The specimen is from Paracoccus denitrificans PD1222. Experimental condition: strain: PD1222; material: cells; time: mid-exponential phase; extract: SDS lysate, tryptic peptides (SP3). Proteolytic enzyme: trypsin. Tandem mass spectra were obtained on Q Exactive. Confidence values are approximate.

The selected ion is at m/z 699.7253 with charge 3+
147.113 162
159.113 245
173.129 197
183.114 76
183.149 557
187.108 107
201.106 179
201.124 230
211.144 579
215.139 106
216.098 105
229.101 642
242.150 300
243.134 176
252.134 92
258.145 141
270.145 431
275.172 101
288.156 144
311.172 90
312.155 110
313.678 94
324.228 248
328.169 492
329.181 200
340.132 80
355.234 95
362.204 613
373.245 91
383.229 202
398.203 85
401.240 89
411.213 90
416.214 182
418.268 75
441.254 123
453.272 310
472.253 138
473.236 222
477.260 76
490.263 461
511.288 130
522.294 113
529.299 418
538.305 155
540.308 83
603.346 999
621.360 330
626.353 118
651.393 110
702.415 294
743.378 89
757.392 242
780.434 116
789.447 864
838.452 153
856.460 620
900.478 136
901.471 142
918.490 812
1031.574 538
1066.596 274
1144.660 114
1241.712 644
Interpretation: LSSLQPMVPLLESVIQSQK
P(correct): 99%
Alternative assignments: none in contention
Modified residues: none
Elemental formula: C93H161N23O29S
Calculated mass: 2096.1551 Da
Error: -0.5 ppm
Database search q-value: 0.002
Marked peaks:
y5 603.346
y7 789.447
y8 918.490
y11 1241.712
int. PM 229.101
b8 856.460
y3 362.204
int. PL 211.144
int. PL-CO 183.149
y9 1031.574
int. PMV 328.169
y4 490.263
b3-H2O 270.145
b5 529.299
y11²⁺ 621.360
int. PLLE 453.272
int. LQ 242.150
y6 702.415
b10 1066.596
int. PLL 324.228
int. SV-CO 159.113
b7 757.392
b2 201.124
y4-NH3 473.236
b4-H2O 383.229
int. SLQ 329.181
a2 173.129
int. SSLQ 416.214
int. PM-CO 201.106
int. LE 243.134
y1 147.113
int. PMVPL 538.305
b8-H2O 838.452
b3 288.156
y8-NH3 901.471
y2-NH3 258.145
y4-H2O 472.253
y8-H2O 900.478
b5-H2O 511.288
int. MVPL 441.254
b6 626.353
y10 1144.660
int. PMVPLL 651.393
int. SV 187.108
int. LE-CO 215.139
int. QS 216.098
y2 275.172
a4 373.245
int. SLQ-H2O 311.172
b4 401.240
b2-H2O 183.114